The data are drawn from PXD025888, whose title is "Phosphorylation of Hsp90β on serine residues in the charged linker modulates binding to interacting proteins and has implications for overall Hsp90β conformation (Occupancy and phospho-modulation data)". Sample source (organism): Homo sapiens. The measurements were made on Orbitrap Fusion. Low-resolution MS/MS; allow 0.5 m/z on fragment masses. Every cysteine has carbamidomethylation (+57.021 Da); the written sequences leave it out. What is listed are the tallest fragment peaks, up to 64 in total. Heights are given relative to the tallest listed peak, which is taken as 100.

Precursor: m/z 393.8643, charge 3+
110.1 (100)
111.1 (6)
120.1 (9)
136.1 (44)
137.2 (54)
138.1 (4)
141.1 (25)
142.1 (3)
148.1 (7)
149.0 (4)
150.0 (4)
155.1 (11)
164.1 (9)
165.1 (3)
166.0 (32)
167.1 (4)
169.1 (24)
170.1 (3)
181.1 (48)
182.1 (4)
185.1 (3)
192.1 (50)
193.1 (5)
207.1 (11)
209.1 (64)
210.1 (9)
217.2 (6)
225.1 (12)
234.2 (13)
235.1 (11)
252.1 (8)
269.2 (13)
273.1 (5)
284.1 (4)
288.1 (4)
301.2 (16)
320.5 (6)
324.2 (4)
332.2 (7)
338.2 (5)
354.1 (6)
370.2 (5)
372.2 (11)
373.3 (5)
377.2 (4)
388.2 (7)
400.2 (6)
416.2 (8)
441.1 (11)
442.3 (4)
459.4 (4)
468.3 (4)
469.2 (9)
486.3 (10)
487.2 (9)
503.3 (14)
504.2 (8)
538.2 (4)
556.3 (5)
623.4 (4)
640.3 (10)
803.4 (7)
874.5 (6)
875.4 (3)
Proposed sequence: AHPAYHSFNK(+8) 0.99
Formula: C48[13C]6H74N14[15N]2O14
Calculated monoisotopic mass: 1178.5712 Da
Explained intensity: 50%
Observed mass: 1178.571 Da
Residues the ladder does not order: A1-H2
Peak annotations: [(155.1, "y_1"), (269.2, "y_2"), (416.2, "y_3"), (503.3, "y_4"), (640.3, "y_5"), (803.4, "y_6"), (874.5, "y_7"), (209.1, "b_2"), (377.2, "b_4"), (137.2, "y_1-H2O"), (623.4, "y_5-NH3"), (288.1, "b_3-H2O"), (181.1, "a_2"), (486.3, "y_8++ or y_4-NH3"), (110.1, "imm(H)"), (120.1, "imm(F)"), (136.1, "imm(Y)"), (875.4, "y_7 iso1")]